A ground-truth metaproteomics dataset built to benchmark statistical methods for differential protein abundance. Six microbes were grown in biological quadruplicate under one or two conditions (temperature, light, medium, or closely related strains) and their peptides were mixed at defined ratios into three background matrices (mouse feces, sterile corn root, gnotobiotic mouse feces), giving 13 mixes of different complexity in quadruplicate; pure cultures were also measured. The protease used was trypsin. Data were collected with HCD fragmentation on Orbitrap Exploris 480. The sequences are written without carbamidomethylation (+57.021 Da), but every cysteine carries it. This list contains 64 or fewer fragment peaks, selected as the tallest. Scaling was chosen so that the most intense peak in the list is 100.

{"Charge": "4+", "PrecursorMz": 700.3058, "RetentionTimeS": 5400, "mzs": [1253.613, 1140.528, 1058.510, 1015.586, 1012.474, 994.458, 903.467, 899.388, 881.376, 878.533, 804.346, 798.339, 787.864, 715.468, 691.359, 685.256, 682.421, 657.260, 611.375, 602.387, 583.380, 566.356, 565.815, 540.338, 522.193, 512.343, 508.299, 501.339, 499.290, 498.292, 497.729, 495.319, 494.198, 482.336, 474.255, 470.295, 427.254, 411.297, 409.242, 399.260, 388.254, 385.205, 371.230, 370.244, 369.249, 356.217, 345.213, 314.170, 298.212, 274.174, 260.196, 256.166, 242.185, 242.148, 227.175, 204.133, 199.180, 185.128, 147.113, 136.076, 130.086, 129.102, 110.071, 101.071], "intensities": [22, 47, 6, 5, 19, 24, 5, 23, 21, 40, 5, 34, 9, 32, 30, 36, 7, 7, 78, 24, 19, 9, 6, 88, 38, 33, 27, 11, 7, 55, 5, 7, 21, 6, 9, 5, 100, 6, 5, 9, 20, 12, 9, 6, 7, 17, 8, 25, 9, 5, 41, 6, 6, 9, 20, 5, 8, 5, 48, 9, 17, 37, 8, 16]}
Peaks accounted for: [(147.113, "y1 +K"), (204.133, "y2 +G"), (1058.510, "y9"), (787.864, "y14++"), (804.346, "b8"), (129.102, "y1-H2O"), (130.086, "y1-NH3"), (101.071, "a2"), (136.076, "imm. Y")]
Interpretation: AGYKPGDDM(+15.99)CLGLDCASTEFFKDGK
P(correct): 60%
Alternatives: another sequence or form (40%)
Measured neutral mass: 2797.194 Da